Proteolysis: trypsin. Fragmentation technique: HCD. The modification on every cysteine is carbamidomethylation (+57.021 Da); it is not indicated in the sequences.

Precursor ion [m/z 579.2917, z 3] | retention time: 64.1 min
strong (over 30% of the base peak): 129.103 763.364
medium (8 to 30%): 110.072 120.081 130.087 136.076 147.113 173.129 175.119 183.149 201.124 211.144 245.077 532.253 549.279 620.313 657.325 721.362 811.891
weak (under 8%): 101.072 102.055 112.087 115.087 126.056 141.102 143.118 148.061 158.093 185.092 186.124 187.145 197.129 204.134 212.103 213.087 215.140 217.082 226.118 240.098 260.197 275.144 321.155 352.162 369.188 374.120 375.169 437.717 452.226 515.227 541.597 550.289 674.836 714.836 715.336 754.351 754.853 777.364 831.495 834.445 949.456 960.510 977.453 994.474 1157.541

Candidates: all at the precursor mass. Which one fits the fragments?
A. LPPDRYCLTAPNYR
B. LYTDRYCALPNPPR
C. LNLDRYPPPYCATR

It is A, LPPDRYCLTAPNYR.

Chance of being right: 99%
What each peak is:
Imm-R-NH3 112.087
Imm-Y 136.076
y1-NH3 158.093
y1 175.119
a2 183.149
int(PD-CO) 185.092
int(LT-CO) 187.145
int(LT-H2O) 197.129
b2 211.144
int(PN) 212.103
int(PD) 213.087
int(LT) 215.140
y4++ 275.144
y2-NH3 321.155
int(PDR) 369.188
int(CLT) 375.169
y3 452.226
y4-NH3 532.253
y13+++ 541.597
y4 549.279
y5 620.313
y10++ 657.325
y11++ 714.836
y11++ isotope 715.336
y6 721.362
y12-NH3++ 754.853
y12++ 763.364
y13++ 811.891
y7 834.445
y8-NH3 977.453
y8 994.474
y9 1157.541